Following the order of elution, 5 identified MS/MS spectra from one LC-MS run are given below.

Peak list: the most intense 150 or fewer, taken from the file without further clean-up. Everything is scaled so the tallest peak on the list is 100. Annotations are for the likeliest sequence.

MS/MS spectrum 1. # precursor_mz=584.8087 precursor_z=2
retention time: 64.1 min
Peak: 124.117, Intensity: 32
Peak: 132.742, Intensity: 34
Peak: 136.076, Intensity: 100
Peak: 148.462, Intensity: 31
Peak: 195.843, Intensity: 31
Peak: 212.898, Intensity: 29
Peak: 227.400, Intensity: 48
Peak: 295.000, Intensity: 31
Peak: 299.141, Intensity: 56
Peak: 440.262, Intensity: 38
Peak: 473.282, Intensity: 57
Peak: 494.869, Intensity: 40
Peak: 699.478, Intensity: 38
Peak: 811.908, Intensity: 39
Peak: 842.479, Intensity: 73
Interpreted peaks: 473.282 y4, 842.479 y7, 299.141 a2, 136.076 imm(Y)
Putative IDs:
1. YYQQIAINR 0.90
Theoretical neutral mass: 1167.6037 Da | Backbone bonds with an ion: 2 of 8 | Species: Streptococcus pneumoniae

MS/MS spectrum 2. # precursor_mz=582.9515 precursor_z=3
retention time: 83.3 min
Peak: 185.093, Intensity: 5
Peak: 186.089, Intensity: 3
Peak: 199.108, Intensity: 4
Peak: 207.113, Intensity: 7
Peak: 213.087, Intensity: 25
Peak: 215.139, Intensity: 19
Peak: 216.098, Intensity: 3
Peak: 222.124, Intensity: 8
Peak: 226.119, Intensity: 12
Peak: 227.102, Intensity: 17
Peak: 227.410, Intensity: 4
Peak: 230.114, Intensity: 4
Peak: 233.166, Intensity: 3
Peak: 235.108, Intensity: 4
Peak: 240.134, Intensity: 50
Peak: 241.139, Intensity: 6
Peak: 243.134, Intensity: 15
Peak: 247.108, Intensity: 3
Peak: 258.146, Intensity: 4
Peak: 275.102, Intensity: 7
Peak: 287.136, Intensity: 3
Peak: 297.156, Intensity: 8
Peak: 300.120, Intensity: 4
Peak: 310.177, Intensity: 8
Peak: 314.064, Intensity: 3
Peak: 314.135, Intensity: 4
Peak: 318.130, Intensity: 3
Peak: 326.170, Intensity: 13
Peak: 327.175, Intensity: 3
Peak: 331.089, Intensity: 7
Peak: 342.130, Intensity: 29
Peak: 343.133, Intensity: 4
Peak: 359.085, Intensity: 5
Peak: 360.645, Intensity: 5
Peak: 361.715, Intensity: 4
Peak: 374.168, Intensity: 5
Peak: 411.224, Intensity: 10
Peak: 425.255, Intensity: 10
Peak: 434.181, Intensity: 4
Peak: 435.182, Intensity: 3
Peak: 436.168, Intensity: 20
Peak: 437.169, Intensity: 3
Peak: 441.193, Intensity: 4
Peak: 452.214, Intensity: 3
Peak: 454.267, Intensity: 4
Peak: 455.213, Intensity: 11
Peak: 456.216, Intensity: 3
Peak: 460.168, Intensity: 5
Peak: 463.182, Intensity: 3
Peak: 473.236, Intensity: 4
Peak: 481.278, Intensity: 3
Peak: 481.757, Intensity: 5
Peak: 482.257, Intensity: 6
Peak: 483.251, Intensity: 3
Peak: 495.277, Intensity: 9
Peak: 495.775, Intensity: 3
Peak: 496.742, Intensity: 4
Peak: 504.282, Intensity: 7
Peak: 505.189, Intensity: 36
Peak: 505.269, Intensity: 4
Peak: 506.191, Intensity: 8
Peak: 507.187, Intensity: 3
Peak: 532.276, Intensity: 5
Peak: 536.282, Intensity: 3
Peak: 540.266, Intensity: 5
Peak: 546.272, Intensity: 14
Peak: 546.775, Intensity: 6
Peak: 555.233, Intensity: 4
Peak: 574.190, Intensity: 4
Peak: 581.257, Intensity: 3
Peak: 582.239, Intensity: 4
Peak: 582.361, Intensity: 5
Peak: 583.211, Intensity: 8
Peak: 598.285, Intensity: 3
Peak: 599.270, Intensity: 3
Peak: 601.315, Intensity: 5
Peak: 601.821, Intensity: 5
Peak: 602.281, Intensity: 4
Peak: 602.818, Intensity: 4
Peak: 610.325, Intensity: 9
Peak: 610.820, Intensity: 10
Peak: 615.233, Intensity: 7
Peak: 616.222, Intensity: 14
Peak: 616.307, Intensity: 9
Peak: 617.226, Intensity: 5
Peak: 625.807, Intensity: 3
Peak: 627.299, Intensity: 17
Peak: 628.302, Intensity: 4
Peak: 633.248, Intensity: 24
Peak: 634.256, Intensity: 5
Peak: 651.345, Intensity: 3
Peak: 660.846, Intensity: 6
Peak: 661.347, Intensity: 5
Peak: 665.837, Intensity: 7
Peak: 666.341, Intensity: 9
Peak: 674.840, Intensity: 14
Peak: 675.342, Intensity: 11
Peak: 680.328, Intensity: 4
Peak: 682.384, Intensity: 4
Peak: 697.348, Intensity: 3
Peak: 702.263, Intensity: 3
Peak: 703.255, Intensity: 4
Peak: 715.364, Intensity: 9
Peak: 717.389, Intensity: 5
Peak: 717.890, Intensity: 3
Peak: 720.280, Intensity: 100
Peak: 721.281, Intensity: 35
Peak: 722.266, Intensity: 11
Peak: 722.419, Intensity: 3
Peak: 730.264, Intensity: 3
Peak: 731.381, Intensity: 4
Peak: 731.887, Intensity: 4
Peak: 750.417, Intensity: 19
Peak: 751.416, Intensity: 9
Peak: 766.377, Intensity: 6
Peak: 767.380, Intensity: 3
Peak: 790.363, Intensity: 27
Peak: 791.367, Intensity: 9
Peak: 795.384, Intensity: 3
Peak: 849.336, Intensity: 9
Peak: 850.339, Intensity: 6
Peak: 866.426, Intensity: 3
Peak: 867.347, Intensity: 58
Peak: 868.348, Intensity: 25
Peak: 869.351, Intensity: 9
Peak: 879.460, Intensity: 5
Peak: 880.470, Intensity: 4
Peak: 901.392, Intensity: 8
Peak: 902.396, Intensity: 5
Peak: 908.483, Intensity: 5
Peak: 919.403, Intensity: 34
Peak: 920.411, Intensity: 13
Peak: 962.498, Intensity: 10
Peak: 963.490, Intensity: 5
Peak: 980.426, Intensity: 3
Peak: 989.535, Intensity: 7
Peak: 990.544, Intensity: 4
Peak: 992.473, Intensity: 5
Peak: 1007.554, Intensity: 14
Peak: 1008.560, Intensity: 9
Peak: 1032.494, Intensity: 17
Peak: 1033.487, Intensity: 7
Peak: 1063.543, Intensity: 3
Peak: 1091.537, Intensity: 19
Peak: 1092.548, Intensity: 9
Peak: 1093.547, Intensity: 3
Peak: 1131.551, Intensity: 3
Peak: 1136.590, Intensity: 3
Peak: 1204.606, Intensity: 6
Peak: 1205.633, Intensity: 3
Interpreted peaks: 310.177 y2, 411.224 y3, 540.266 y4, 627.299 y5, 790.363 y6, 919.403 y7, 1032.494 y8, 1131.551 y9, 473.236 y12^3+, 243.134 b2, 715.364 b7, 901.392 y7-H2O, 598.285 b6-H2O, 599.270 b6-NH3, 697.348 b7-H2O, 215.139 a2, 628.302 y5 M+1, 791.367 y6 M+1, 902.396 y7-H2O M+1, 920.411 y7 M+1
Putative IDs:
1. LESTGQVLEYSETYK 0.99
Theoretical neutral mass: 1745.8360 Da | Backbone bonds with an ion: 10 of 14 | Species: Streptococcus pneumoniae

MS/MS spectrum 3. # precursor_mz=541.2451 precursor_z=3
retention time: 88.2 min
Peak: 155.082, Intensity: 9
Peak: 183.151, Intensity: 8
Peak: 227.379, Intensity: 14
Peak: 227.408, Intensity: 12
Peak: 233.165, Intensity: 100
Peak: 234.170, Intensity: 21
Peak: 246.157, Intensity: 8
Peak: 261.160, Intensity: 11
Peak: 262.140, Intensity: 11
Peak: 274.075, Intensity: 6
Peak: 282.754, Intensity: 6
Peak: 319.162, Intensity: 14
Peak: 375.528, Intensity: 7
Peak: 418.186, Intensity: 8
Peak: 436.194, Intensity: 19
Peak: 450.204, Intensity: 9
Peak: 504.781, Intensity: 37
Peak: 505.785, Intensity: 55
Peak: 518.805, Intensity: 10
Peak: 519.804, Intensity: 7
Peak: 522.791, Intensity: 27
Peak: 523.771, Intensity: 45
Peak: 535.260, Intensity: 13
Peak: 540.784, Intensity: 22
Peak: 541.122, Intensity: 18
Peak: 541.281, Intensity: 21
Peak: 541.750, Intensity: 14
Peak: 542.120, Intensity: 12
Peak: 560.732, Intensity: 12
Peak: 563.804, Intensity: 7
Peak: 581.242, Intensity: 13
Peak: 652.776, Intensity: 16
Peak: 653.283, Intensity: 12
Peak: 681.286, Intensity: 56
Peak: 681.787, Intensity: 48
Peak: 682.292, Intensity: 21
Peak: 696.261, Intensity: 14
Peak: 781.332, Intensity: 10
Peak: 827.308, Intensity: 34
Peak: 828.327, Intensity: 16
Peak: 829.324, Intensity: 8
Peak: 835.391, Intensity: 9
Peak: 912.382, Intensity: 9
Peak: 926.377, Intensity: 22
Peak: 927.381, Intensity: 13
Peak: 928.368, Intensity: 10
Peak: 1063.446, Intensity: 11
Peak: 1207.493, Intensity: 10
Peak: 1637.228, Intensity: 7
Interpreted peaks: 262.140 y2, 319.162 y3, 450.204 y4, 581.242 y5, 696.261 y6, 827.308 y7, 926.377 y8, 1063.446 y9, 560.732 y10^2+, 1207.493 y11, 652.776 y12^2+, 681.286 y13^2+, 261.160 b2, 233.165 a2, 155.082 int(GP), 234.170 a2 M+1, 653.283 y12^2+ M+1, 681.787 y13^2+ M+1, 682.292 y13^2+ M+2, 927.381 y8 M+1
Putative IDs:
1. FIGPSGHVMDMMGDK 0.99
Theoretical neutral mass: 1620.7099 Da | Backbone bonds with an ion: 12 of 14 | Species: Streptococcus pneumoniae

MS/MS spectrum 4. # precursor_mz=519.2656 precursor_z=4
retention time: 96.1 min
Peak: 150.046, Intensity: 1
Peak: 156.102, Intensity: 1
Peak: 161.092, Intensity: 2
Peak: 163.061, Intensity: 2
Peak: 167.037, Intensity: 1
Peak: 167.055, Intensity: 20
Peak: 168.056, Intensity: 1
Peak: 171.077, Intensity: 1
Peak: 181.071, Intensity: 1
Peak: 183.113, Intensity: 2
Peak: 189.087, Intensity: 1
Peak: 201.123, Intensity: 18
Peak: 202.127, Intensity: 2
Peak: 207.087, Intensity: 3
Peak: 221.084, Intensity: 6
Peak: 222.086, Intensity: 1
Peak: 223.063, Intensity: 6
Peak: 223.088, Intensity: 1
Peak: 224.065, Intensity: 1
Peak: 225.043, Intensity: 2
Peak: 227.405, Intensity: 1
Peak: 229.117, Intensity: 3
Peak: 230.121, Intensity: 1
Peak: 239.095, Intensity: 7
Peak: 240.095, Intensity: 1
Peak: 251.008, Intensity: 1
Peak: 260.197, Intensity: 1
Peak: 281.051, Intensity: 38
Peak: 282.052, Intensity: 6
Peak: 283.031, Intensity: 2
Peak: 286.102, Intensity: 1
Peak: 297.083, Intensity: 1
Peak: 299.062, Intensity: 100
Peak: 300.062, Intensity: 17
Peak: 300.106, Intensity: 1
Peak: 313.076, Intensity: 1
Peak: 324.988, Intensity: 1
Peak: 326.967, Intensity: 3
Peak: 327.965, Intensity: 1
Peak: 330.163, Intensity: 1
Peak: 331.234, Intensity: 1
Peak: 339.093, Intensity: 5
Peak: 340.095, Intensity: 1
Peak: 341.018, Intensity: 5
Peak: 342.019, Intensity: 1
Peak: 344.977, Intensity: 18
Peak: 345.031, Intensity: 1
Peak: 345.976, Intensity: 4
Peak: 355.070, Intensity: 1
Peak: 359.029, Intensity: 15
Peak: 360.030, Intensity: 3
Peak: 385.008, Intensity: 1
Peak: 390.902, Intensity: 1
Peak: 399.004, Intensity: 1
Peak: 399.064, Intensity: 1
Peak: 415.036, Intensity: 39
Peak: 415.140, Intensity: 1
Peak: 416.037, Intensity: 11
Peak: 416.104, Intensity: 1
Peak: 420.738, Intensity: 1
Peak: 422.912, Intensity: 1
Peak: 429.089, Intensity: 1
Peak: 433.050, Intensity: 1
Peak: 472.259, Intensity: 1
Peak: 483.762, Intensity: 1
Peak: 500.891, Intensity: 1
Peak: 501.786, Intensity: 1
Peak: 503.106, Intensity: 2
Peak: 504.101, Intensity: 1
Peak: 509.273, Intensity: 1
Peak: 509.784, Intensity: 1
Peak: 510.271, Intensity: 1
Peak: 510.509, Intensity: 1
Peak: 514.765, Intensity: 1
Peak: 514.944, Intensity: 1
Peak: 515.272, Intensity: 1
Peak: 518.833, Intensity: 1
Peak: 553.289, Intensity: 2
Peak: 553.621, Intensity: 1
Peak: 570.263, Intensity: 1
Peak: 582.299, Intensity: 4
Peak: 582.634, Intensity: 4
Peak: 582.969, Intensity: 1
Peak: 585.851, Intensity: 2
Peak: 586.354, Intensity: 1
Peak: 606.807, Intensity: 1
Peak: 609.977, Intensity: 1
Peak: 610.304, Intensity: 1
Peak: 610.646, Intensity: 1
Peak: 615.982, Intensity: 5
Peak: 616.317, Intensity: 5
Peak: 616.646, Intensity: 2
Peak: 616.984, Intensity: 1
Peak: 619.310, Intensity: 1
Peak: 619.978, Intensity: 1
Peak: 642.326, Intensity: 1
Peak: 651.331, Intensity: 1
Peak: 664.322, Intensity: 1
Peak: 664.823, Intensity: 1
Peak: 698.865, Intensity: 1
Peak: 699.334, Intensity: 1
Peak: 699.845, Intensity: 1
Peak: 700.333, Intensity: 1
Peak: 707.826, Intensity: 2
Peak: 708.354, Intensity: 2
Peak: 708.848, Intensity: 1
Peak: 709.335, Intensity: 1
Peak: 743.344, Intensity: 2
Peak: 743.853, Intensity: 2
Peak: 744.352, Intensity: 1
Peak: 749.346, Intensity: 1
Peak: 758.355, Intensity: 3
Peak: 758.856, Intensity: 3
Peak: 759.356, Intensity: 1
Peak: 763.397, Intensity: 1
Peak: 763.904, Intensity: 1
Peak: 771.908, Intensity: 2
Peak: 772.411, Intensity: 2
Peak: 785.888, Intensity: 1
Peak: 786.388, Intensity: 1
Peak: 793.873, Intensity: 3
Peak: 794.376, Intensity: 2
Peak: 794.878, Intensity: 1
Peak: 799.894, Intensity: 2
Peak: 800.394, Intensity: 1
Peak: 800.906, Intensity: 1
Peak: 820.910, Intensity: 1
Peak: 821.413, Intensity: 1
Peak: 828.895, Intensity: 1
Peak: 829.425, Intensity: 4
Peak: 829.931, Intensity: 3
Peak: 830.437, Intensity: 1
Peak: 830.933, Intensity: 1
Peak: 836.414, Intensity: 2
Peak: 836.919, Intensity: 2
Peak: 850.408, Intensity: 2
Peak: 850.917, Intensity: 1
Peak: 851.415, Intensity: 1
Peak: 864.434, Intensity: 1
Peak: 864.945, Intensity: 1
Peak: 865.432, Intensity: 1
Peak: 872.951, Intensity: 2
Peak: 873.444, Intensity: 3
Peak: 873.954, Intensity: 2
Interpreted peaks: 260.197 y2, 331.234 y3, 585.851 y10^2+, 390.902 y10^3+, 472.259 y12^3+, 771.908 y13^2+, 514.944 y13^3+, 829.425 y14^2+, 553.289 y14^3+, 872.951 y15^2+, 582.299 y15^3+, 615.982 y16^3+, 229.117 b2, 330.163 b3, 763.397 y13-NH3^2+, 820.910 y14-NH3^2+, 864.434 y15-NH3^2+, 201.123 a2, 514.765 parent-H2O^4+, 202.127 a2 M+1, 230.121 b2 M+1, 553.621 y14^3+ M+1, 582.634 y15^3+ M+1, 582.969 y15^3+ M+2, 586.354 y10^2+ M+1, 616.317 y16^3+ M+1, 616.646 y16^3+ M+2, 616.984 y16^3+ M+3, 763.904 y13-NH3^2+ M+1, 772.411 y13^2+ M+1, 821.413 y14-NH3^2+ M+1, 829.931 y14^2+ M+1, 830.437 y14^2+ M+2, 830.933 y14^2+ M+3
Putative IDs:
1. DLTSDQEDAIRREVDAIK 0.90
Theoretical neutral mass: 2073.0338 Da | Backbone bonds with an ion: 8 of 17 | Species: Streptococcus pneumoniae

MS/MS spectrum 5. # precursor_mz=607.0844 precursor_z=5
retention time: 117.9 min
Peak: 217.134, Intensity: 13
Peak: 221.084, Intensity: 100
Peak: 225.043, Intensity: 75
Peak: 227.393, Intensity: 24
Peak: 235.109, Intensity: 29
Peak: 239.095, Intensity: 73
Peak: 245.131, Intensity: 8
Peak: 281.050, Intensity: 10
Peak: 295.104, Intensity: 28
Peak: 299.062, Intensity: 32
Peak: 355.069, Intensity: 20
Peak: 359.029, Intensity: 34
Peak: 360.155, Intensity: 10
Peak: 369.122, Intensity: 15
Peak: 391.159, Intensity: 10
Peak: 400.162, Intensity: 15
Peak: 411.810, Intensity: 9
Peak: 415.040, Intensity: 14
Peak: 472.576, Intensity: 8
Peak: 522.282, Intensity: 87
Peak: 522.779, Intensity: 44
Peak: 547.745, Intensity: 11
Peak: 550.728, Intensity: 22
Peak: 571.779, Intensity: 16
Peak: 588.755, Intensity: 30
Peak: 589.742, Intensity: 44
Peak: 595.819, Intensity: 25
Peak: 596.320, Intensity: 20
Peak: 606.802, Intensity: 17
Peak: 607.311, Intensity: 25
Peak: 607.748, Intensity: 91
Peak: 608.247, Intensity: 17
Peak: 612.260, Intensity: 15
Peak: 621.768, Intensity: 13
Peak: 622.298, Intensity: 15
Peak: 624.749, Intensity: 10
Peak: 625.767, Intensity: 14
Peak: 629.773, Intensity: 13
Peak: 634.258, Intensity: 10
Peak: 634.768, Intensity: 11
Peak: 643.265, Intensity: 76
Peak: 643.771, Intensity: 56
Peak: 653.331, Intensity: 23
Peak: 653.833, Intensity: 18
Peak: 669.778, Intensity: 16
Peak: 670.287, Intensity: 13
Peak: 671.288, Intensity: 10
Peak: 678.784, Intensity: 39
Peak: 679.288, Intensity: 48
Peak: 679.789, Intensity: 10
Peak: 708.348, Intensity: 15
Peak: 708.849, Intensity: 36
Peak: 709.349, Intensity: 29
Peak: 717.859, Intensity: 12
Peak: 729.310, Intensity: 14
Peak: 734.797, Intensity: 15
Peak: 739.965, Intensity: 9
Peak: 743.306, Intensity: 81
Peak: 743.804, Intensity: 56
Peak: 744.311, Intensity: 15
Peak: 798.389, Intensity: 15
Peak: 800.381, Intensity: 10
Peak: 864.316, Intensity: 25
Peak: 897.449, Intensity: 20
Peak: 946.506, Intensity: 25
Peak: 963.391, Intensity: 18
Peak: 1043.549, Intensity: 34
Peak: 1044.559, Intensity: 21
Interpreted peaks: 946.506 y7, 1043.549 y8, 522.282 y8^2+, 595.819 y9^2+, 653.331 y10^2+, 400.162 b3, 864.316 b7, 963.391 b8, 550.728 b9^2+, 643.265 b11^2+, 678.784 b12^2+, 743.306 b13^2+, 708.348 y11-H2O^2+, 708.849 y11-NH3^2+, 634.258 b11-H2O^2+, 669.778 b12-H2O^2+, 734.797 b13-NH3^2+, 235.109 a2, 217.134 int(FP-CO), 245.131 int(FP), 360.155 int(DFP), 391.159 int(QDF), 798.389 int(PFDKYF), 522.779 y8^2+ M+1, 596.320 y9^2+ M+1, 643.771 b11^2+ M+1, 653.833 y10^2+ M+1, 679.288 b12^2+ M+1, 679.789 b12^2+ M+2, 709.349 y11-NH3^2+ M+1, 743.804 b13^2+ M+1, 744.311 b13^2+ M+2, 1044.559 y8 M+1
Putative IDs:
1. FDHSDFDVHNAAEIQDFPFDKYFVK 0.90
Theoretical neutral mass: 3030.3824 Da | Backbone bonds with an ion: 11 of 24 | Species: Streptococcus pneumoniae

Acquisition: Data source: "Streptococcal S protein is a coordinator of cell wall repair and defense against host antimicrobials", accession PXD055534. The specimen is from Streptococcus pneumoniae D39. The study examines how the conserved streptococcal S protein (Ess) coordinates cell wall repair and modification in Streptococcus pneumoniae. Proteins interacting with the S protein were identified by GFP-Trap pull-down of a GFP-Ess fusion strain compared with a strain expressing GFP alone as a negative control, followed by LC-MS/MS. Recorded for this sample: strain: D39; material: cell lysate; medium: C+Y medium; time: exponential phase (OD600 0.2); extract: GFP-Trap pull-down. Digest: trypsin. Acquisition instrument: Orbitrap Exploris 480.